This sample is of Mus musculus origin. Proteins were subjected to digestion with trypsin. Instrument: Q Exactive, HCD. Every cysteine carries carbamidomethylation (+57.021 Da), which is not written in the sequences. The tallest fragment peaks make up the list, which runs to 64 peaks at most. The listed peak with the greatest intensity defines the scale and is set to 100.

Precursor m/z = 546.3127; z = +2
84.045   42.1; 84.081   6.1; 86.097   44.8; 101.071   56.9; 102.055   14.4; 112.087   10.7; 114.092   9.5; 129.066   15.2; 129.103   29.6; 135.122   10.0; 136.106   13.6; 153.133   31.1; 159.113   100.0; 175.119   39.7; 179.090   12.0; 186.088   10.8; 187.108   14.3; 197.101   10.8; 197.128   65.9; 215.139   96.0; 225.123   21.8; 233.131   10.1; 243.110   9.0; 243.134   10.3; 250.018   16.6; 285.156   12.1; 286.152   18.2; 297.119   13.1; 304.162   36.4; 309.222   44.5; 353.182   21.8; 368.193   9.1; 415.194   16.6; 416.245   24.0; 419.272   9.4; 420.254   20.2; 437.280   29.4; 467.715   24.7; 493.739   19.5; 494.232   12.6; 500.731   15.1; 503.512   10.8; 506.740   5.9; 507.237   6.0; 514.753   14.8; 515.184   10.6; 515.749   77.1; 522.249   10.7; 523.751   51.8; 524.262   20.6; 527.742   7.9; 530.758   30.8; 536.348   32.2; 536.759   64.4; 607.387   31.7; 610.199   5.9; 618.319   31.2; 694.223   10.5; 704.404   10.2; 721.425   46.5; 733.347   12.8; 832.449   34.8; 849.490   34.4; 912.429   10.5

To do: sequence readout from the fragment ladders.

Given a precursor m/z of 546.3127 and a charge of 2+, the neutral mass equals 1090.611 Da.

y-ion ladder, read starting at the C-terminus, from H2O plus a proton (19.018):
y1 153.133: +134.115 = K(+6.02)
y? 309.222: +156.089 = a gap that could be R, or G + V
y? 437.280: +128.058 = Q
y? 536.348: +99.068 = V
y? 607.387: +71.039 = A
y? 721.425: +114.038 = N
y? 849.490: +128.065 = Q
From the final y ion to the full peptide (MH+): 242.13 = a gap that could be E + L/I, or K + N

These singly charged ions give only part of the sequence: (242.13 Da)QNAVQ(156.089 Da)K(+6).

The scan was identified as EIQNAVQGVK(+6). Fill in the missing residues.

EI weighs 242.127, for the gap of 242.13.
GV weighs 156.090, for the gap of 156.089.
The peptide's calculated mass is 1090.608 Da.

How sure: 0.99
Peaks accounted for:
84.045 → imm E-H2O
86.097 → imm L/I
101.071 → imm Q
102.055 → a1
135.122 → y1-H2O
136.106 → y1-NH3
153.133 → y1
215.139 → a2
225.123 → b2-H2O
243.134 → b2
285.156 → internal NAV
309.222 → y3
353.182 → b3-H2O
419.272 → y4-H2O
420.254 → y4-NH3
437.280 → y4
536.348 → y5
607.387 → y6
704.404 → y7-NH3
721.425 → y7
832.449 → y8-NH3
849.490 → y8